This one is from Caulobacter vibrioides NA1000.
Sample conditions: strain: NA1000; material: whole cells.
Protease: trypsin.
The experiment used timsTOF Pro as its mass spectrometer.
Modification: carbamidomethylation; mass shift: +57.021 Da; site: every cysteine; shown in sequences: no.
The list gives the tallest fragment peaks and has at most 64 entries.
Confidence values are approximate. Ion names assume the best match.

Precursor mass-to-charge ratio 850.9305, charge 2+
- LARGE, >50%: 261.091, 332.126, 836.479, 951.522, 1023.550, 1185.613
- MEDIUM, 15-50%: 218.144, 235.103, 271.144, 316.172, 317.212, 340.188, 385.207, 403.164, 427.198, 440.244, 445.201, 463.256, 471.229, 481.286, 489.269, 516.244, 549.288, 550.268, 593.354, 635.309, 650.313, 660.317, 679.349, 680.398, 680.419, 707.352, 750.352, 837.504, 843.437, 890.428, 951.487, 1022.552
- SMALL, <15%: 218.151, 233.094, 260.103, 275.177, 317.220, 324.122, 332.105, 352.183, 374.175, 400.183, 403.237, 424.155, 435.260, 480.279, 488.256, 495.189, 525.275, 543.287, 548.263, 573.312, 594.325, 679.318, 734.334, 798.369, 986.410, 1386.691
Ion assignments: 218.15 (y2), 316.17 (b3), 317.22 (y3), 332.13 (internal-MEA), 374.18 (internal-IME), 427.20 (b4-H2O), 463.26 (y4-NH3), 480.28 (y4), 488.26 (a5), 495.19 (internal-MEAY), 516.24 (b5), 679.32 (b6), 680.40 (y6), 750.35 (b7), 836.48 (y8), 951.52 (y9), 1022.55 (y10), 1023.55 (y10+i), 1185.61 (y11)
Proposed peptides:
1. AIMEAYADGVSLYVAK - 0.99
Formula: C77H121N17O24S
Monoisotopic mass: 1699.8491 Da
Share of listed intensity explained: 43%
Backbone bonds with an ion: 9 of 15
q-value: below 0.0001
From protein: Penicillin acylase (CCNA_01077, A0A0H3C741)
Precursor neutral mass: 1699.846 Da
Order taken from the database: A1-M3, E4-A5, G9-V10, S11-L12, A15-K16